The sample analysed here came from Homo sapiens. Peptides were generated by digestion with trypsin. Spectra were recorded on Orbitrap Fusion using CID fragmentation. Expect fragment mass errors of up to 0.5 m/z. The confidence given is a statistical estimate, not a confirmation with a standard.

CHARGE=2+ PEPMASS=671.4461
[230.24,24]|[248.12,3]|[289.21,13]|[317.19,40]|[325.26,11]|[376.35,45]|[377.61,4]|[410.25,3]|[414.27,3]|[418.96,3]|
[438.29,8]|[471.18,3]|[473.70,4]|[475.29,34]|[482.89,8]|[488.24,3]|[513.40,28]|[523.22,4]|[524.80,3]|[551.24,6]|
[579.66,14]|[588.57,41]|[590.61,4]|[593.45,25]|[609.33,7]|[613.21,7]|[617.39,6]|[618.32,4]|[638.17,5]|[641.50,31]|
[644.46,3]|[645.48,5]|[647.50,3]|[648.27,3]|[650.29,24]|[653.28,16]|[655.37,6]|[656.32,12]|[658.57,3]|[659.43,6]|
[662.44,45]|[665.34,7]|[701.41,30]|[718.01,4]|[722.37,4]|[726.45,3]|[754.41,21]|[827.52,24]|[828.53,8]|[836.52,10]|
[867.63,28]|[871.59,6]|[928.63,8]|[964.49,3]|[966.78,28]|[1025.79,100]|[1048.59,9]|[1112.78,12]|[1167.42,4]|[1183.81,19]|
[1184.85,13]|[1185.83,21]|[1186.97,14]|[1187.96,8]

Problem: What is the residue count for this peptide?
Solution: Peptide length = 8 residues.

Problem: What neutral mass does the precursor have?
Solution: The calculation (m/z − 1.00728) × 2 returns 1340.878 Da.

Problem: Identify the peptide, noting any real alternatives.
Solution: (+229.16)-SPGK(+42.01)LLVK(+229.16)
Match probability: 99%

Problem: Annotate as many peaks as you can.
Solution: 376.35: y1 +K(+229.16), 475.29: y2 +V, 588.57: y3 +L, 701.41: y4 +L, 871.59: y5 +K(+42.01), 928.63: y6 +G, 1025.79: y7 +P, 513.40: y7^2+, 317.19: b1 +(+229.16)-S, 414.27: b2 +P, 471.18: b3 +G, 641.50: b4 +K(+42.01), 754.41: b5 +L, 867.63: b6 +L, 966.78: b7 +V, 289.21: a1, 662.44: prec-18^2+

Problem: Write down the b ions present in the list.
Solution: b1, b2, b3, b4, b5, b6 and b7.

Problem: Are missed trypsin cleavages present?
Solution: No missed sites.

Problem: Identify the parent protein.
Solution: Methyl-CpG-binding protein 2 (MECP2, P51608), residues 216 to 223.

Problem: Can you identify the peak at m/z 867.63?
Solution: At m/z 867.63 the ion is b6, which denotes the first 6 residues (SPGKLL), charge 1+.